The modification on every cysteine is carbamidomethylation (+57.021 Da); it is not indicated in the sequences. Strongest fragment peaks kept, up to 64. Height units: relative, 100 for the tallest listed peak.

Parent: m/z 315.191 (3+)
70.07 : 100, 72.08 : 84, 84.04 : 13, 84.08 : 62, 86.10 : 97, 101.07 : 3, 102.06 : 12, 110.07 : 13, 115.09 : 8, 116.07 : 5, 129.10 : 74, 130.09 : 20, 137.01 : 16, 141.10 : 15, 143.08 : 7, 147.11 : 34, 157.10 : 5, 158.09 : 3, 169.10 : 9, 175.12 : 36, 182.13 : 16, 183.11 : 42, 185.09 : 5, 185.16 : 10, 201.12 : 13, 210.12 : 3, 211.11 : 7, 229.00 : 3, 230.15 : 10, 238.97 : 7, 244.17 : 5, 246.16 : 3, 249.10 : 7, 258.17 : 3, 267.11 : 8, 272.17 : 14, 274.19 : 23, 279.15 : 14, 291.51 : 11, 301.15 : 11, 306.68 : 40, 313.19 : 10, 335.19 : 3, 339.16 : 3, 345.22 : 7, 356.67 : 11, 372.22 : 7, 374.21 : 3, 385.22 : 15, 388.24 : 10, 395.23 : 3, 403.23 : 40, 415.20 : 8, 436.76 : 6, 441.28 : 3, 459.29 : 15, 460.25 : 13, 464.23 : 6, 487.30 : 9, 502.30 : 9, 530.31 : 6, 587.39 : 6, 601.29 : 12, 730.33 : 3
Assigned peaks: 147.11 y1, 459.29 y4, 230.15 y4²⁺, 587.39 y5, 388.24 y7²⁺, 436.76 y8²⁺, 291.51 y8³⁺, 169.10 b2, 129.10 y1-H2O, 130.09 y1-NH3, 441.28 y4-H2O, 339.16 b4-H2O, 141.10 a2, 313.19 KPS internal, 70.07 imm(P), 84.08 imm(K-NH3)
Proposed sequence: APSTKPSKK
Confidence: 0.99
Modifications: none | Monoisotopic mass: 942.5498 Da | Intensity explained: 36% | Protein: BM88 antigen (EGK_05829, A0A8J8Y4J7) | Protein positions: 34-42 | Species: Macaca mulatta | Order taken from the database: S3-T4, P6-K8
Probable second peptide in the scan: LVEHESTK, 3+, precursor 314.83. Ions: 335.19 y3, 464.23 y4, 601.29 y5, 730.33 y6

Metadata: The study's record names Macaca mulatta and Rattus norvegicus. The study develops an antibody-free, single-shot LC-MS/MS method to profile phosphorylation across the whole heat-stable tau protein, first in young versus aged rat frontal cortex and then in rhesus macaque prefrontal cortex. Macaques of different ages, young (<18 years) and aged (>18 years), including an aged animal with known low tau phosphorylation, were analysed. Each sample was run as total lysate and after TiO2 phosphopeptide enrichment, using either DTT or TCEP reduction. The sample: material: dorsolateral prefrontal cortex; time: 25.3 years of age; age group: aged; extract: heat-stable fraction, total lysate (unenriched). Digestion protease: trypsin. Measurements were performed with Q Exactive as the instrument.